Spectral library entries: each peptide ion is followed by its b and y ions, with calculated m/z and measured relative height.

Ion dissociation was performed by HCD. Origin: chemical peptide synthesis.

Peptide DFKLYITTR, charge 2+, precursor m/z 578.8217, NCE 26
  m/z: 175.119 | I: 4 "y1"
  m/z: 263.103 | I: 5 "b2"
  m/z: 276.167 | I: 10 "y2"
  m/z: 377.214 | I: 12 "y3"
  m/z: 391.198 | I: 11 "b3"
  m/z: 447.774 | I: 60 "y7++"
  m/z: 490.298 | I: 24 "y4"
  m/z: 504.282 | I: 35 "b4"
  m/z: 521.308 | I: 73 "y8++"
  m/z: 653.362 | I: 94 "y5"
  m/z: 667.345 | I: 8 "b5"
  m/z: 766.446 | I: 100 "y6"
  m/z: 780.429 | I: 4 "b6"
  m/z: 894.541 | I: 15 "y7"

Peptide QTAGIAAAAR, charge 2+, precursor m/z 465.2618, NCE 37
  m/z: 175.119 | I: 100 "y1"
  m/z: 230.114 | I: 6 "b2"
  m/z: 246.156 | I: 12 "y2"
  m/z: 317.193 | I: 7 "y3"
  m/z: 388.230 | I: 23 "y4"
  m/z: 459.267 | I: 79 "y5"
  m/z: 572.352 | I: 10 "y6"
  m/z: 629.373 | I: 40 "y7"
  m/z: 684.367 | I: 24 "b8"
  m/z: 700.410 | I: 53 "y8"
  m/z: 755.405 | I: 10 "b9"
  m/z: 801.458 | I: 11 "y9"

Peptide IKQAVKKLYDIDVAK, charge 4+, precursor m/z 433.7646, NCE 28
  m/z: 147.113 | I: 40 "y1"
  m/z: 159.113 | I: 2 "y3++"
  m/z: 216.626 | I: 3 "y4++"
  m/z: 218.150 | I: 49 "y2"
  m/z: 221.145 | I: 1 "b4++"
  m/z: 242.186 | I: 12 "b2"
  m/z: 270.679 | I: 2 "b5++"
  m/z: 273.168 | I: 6 "y5++"
  m/z: 317.218 | I: 41 "y3"
  m/z: 358.234 | I: 3 "b9+++"
  m/z: 370.245 | I: 6 "b3"
  m/z: 396.576 | I: 35 "b10+++"
  m/z: 398.774 | I: 8 "b7++"
  m/z: 432.245 | I: 100 "y4"
  m/z: 434.271 | I: 70 "b11+++"
  m/z: 441.282 | I: 6 "b4"
  m/z: 472.613 | I: 31 "b12+++"
  m/z: 497.624 | I: 7 "y13+++"
  m/z: 505.636 | I: 2 "b13+++"
  m/z: 529.315 | I: 6 "b14+++"
  m/z: 532.803 | I: 5 "y9++"
  m/z: 536.847 | I: 14 "b9++"
  m/z: 540.322 | I: 95 "y14+++"
  m/z: 545.329 | I: 27 "y5"
  m/z: 594.361 | I: 56 "b10++"
  m/z: 596.850 | I: 11 "y10++"
  m/z: 646.385 | I: 3 "y11++"
  m/z: 650.903 | I: 5 "b11++"
  m/z: 660.356 | I: 16 "y6"
  m/z: 668.445 | I: 2 "b6"
  m/z: 681.903 | I: 10 "y12++"
  m/z: 708.417 | I: 33 "b12++"
  m/z: 745.932 | I: 9 "y13++"
  m/z: 757.951 | I: 6 "b13++"
  m/z: 796.540 | I: 2 "b7"
  m/z: 823.420 | I: 8 "y7"
  m/z: 936.504 | I: 6 "y8"
  m/z: 1064.599 | I: 2 "y9"

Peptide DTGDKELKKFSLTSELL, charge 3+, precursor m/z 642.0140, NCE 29
  m/z: 132.102 | I: 41 "y1"
  m/z: 217.082 | I: 12 "b2"
  m/z: 245.186 | I: 29 "y2"
  m/z: 389.130 | I: 3 "b4"
  m/z: 517.225 | I: 2 "b5"
  m/z: 562.308 | I: 2 "y5"
  m/z: 581.809 | I: 1 "b10++"
  m/z: 625.325 | I: 2 "b11++"
  m/z: 646.268 | I: 6 "b6"
  m/z: 681.867 | I: 8 "b12++"
  m/z: 732.391 | I: 20 "b13++"
  m/z: 759.352 | I: 6 "b7"
  m/z: 775.907 | I: 12 "b14++"
  m/z: 840.428 | I: 100 "b15++"
  m/z: 854.480 | I: 3 "y15++"
  m/z: 887.447 | I: 3 "b8"
  m/z: 896.970 | I: 46 "b16++"

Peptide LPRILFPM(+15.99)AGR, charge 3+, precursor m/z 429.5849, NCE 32
  m/z: 175.119 | I: 10 "y1"
  m/z: 232.140 | I: 8 "y2"
  m/z: 240.668 | I: 5 "b4++"
  m/z: 274.136 | I: 76 "y5++"
  m/z: 297.210 | I: 4 "b5++"
  m/z: 303.178 | I: 41 "y3"
  m/z: 347.671 | I: 3 "y6++"
  m/z: 367.245 | I: 16 "b3"
  m/z: 450.213 | I: 30 "y4"
  m/z: 480.329 | I: 47 "b4"
  m/z: 538.805 | I: 3 "y9++"
  m/z: 547.266 | I: 77 "y5"
  m/z: 587.332 | I: 30 "y10++"
  m/z: 593.413 | I: 100 "b5"
  m/z: 694.334 | I: 4 "y6"
  m/z: 740.482 | I: 52 "b6"

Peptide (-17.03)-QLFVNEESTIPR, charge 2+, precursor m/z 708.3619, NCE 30
  m/z: 175.119 | I: 7 "y1"
  m/z: 225.123 | I: 2 "b2"
  m/z: 272.172 | I: 100 "y2"
  m/z: 372.192 | I: 46 "b3"
  m/z: 385.256 | I: 13 "y3"
  m/z: 471.260 | I: 19 "b4"
  m/z: 473.235 | I: 3 "y8++"
  m/z: 486.303 | I: 10 "y4"
  m/z: 522.770 | I: 1 "y9++"
  m/z: 573.336 | I: 31 "y5"
  m/z: 585.303 | I: 7 "b5"
  m/z: 596.304 | I: 1 "y10++"
  m/z: 702.378 | I: 40 "y6"
  m/z: 714.346 | I: 24 "b6"
  m/z: 831.421 | I: 36 "y7"
  m/z: 945.464 | I: 83 "y8"
  m/z: 1044.532 | I: 11 "y9"

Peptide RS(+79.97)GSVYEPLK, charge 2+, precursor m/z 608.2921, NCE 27
  m/z: 147.113 | I: 38 "y1"
  m/z: 260.197 | I: 8 "y2"
  m/z: 324.107 | I: 14 "b2"
  m/z: 357.250 | I: 94 "y3"
  m/z: 430.171 | I: 6 "b7++"
  m/z: 478.697 | I: 7 "b8++"
  m/z: 486.292 | I: 8 "y4"
  m/z: 567.229 | I: 10 "b5"
  m/z: 649.356 | I: 5 "y5"
  m/z: 730.292 | I: 18 "b6"
  m/z: 748.424 | I: 2 "y6"
  m/z: 835.456 | I: 1 "y7"
  m/z: 859.335 | I: 100 "b7"
  m/z: 892.477 | I: 11 "y8"
  m/z: 1069.471 | I: 27 "b9"

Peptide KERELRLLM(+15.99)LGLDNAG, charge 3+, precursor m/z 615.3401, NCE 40
  m/z: 147.076 | I: 47 "y2"
  m/z: 258.145 | I: 5 "b2"
  m/z: 261.119 | I: 9 "y3"
  m/z: 376.146 | I: 3 "y4"
  m/z: 406.741 | I: 19 "b6++"
  m/z: 414.246 | I: 9 "b3"
  m/z: 463.283 | I: 8 "b7++"
  m/z: 519.825 | I: 34 "b8++"
  m/z: 543.289 | I: 9 "b4"
  m/z: 593.342 | I: 73 "b9++"
  m/z: 649.884 | I: 8 "b10++"
  m/z: 656.373 | I: 6 "b5"
  m/z: 678.395 | I: 100 "b11++"
  m/z: 734.937 | I: 17 "b12++"
  m/z: 792.451 | I: 59 "b13++"
  m/z: 849.472 | I: 25 "b14++"

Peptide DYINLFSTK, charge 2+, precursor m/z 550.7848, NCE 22
  m/z: 147.113 | I: 3 "y1"
  m/z: 248.160 | I: 5 "y2"
  m/z: 279.098 | I: 100 "b2"
  m/z: 335.193 | I: 20 "y3"
  m/z: 392.182 | I: 21 "b3"
  m/z: 411.740 | I: 19 "y7++"
  m/z: 482.261 | I: 24 "y4"
  m/z: 493.271 | I: 5 "y8++"
  m/z: 506.225 | I: 7 "b4"
  m/z: 595.345 | I: 14 "y5"
  m/z: 619.309 | I: 7 "b5"
  m/z: 709.388 | I: 73 "y6"
  m/z: 766.377 | I: 3 "b6"
  m/z: 822.472 | I: 69 "y7"

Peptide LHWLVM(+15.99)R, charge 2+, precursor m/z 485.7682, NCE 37
  m/z: 175.119 | I: 15 "y1"
  m/z: 251.150 | I: 100 "b2"
  m/z: 421.223 | I: 6 "y3"
  m/z: 429.226 | I: 11 "y6++"
  m/z: 437.230 | I: 20 "b3"
  m/z: 534.307 | I: 19 "y4"
  m/z: 720.386 | I: 33 "y5"

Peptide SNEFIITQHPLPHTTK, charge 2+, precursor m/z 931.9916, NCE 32
  m/z: 147.113 | I: 6 "y1"
  m/z: 202.082 | I: 50 "b2"
  m/z: 248.160 | I: 8 "y2"
  m/z: 331.125 | I: 91 "b3"
  m/z: 349.208 | I: 24 "y3"
  m/z: 465.761 | I: 2 "y8++"
  m/z: 478.193 | I: 66 "b4"
  m/z: 486.267 | I: 10 "y4"
  m/z: 580.315 | I: 4 "y10++"
  m/z: 583.320 | I: 100 "y5"
  m/z: 591.277 | I: 35 "b5"
  m/z: 636.857 | I: 7 "y11++"
  m/z: 693.399 | I: 5 "y12++"
  m/z: 696.404 | I: 9 "y6"
  m/z: 704.361 | I: 9 "b6"
  m/z: 766.933 | I: 6 "y13++"
  m/z: 793.457 | I: 76 "y7"
  m/z: 805.409 | I: 4 "b7"
  m/z: 808.415 | I: 2 "b14++"
  m/z: 831.454 | I: 3 "y14++"
  m/z: 930.516 | I: 25 "y8"
  m/z: 933.468 | I: 2 "b8"
  m/z: 1058.574 | I: 7 "y9"
  m/z: 1070.526 | I: 13 "b9"
  m/z: 1159.622 | I: 46 "y10"
  m/z: 1167.579 | I: 3 "b10"
  m/z: 1272.706 | I: 44 "y11"
  m/z: 1280.663 | I: 9 "b11"
  m/z: 1385.790 | I: 17 "y12"
  m/z: 1514.775 | I: 3 "b13"
  m/z: 1532.858 | I: 5 "y13"
  m/z: 1661.901 | I: 1 "y14"

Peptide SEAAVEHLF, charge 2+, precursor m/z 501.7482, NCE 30
  m/z: 166.086 | I: 3 "y1"
  m/z: 217.082 | I: 100 "b2"
  m/z: 279.170 | I: 3 "y2"
  m/z: 288.119 | I: 33 "b3"
  m/z: 322.674 | I: 2 "y5++"
  m/z: 359.156 | I: 10 "b4"
  m/z: 416.229 | I: 23 "y3"
  m/z: 545.272 | I: 18 "y4"
  m/z: 644.340 | I: 24 "y5"
  m/z: 715.377 | I: 25 "y6"
  m/z: 724.326 | I: 3 "b7"
  m/z: 786.414 | I: 62 "y7"
  m/z: 915.457 | I: 3 "y8"